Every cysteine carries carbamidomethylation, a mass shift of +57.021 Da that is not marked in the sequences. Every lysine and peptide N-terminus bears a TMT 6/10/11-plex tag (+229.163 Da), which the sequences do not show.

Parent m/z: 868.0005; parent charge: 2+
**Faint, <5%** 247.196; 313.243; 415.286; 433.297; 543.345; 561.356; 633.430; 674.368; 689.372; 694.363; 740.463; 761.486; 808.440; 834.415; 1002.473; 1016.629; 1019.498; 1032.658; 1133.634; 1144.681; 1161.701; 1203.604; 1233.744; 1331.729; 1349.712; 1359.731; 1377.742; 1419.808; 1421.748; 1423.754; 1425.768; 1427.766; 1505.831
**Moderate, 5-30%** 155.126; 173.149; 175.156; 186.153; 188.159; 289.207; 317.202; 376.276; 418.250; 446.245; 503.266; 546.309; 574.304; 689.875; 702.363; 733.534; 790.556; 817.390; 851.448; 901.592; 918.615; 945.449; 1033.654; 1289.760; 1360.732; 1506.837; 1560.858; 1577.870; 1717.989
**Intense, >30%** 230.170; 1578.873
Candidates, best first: {"SEGSP[Oxidation]NQGKK": "moderate, 75%"}
Precursor neutral mass: 1733.986 Da
Fragment assignments:
376.276,y1 +K
733.534,y2 +K
790.556,y3 +G
918.615,y4 +Q
1032.658,y5 +N
1289.760,y8 +GSP[Oxidation]
317.202,b1 +S
446.245,b2 +E
503.266,b3 +G
817.390,b6 +SP[Oxidation]N
945.449,b7 +Q
1002.473,b8 +G
1359.731,b9 +K
901.592,y4-NH3
289.207,a1
418.250,a2
1331.729,a9
543.345,internal-QGK
230.170,whole tag
1360.732,b9 isotope

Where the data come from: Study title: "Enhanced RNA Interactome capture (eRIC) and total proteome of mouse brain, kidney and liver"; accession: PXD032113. The sample was sourced from Mus musculus. Conditions of this sample: strain: C57BL/6J; genotype: wild type. Enzyme used for proteolysis: trypsin. The instrument was Orbitrap Fusion Lumos.